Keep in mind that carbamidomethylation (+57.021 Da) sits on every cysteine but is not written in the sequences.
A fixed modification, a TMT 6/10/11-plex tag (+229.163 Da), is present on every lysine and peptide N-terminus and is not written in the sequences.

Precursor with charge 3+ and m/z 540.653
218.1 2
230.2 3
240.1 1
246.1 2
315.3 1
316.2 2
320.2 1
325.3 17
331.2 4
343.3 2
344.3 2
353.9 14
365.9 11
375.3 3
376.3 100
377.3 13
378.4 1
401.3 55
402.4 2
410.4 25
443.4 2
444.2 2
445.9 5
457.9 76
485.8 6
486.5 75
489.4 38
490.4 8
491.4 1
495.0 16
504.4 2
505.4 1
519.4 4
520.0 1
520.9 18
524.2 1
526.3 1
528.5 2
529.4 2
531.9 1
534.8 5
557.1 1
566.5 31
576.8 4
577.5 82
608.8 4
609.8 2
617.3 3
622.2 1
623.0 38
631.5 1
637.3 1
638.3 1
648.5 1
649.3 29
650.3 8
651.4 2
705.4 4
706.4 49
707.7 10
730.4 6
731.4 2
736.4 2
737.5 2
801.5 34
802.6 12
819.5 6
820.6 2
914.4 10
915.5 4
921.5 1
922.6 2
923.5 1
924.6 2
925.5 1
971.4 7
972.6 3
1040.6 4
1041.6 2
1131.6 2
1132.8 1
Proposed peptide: VAGCLALGCIK (confidence 99%)
Modified residues: only the fixed ones | Calculated monoisotopic mass: 1618.9305 Da | Intensity explained: 75% | Bond coverage: 7 of 10 | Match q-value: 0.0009 | From protein: Rho family-interacting cell polarization regulator 1 (RIPOR1, Q6ZS17) | Organism: Homo sapiens | Neutral mass: 1618.937 Da | Stretches of unproven order: V1-C4
Labelled peaks: 325.3: y3++ | 353.9: y4++ | 365.9: b5++ | 376.3: y1 | 377.3: y1 isotope | 401.3: b6++ | 410.4: y5++ | 445.9: y6++ | 457.9: b7++ | 486.5: b8++ | 489.4: y2 | 490.4: y2 isotope | 566.5: b9++ | 617.3: b4 | 623.0: b10++ | 649.3: y3 | 650.3: y3 isotope | 706.4: y4 | 730.4: b5 | 731.4: b5 isotope | 801.5: b6 | 802.6: b6 isotope | 819.5: y5 | 820.6: y5 isotope | 914.4: b7 | 915.5: b7 isotope | 971.4: b8 | 972.6: b8 isotope | 1131.6: b9 | 1132.8: b9 isotope

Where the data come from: Species of origin: Homo sapiens. Proteolysis: trypsin. Precursor fragmentation: CID. Fragment tolerance: 0.5 m/z.